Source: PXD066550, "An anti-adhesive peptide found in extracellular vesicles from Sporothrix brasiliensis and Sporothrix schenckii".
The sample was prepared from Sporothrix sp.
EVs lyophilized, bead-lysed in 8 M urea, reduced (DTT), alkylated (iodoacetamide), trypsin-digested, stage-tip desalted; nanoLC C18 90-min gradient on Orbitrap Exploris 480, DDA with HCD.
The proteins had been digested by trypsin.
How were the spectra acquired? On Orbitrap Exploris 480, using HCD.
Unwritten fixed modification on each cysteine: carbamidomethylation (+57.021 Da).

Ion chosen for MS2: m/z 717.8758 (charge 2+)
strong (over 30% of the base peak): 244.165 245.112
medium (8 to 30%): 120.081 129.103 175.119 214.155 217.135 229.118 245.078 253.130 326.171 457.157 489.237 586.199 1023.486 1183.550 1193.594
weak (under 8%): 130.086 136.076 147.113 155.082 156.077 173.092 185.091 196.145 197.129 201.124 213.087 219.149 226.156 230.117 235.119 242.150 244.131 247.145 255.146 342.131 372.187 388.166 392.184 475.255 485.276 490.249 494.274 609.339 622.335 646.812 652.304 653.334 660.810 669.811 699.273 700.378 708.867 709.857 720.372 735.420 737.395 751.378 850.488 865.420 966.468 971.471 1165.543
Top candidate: QLGLGTNVYNAER
Certainty: highly likely
Precursor mass error: +7.5 ppm | Explained intensity: 18% | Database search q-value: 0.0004
Interpreted peaks: 175.12 y1 +R, 489.24 y4 +NAE, 652.30 y5 +Y, 751.38 y6 +V, 865.42 y7 +N, 966.47 y8 +T, 1023.49 y9 +G, 1193.59 y11 +GL, 242.15 b2 +QL, 214.16 a2, 708.87 parent-H2O²⁺, 136.08 Y immonium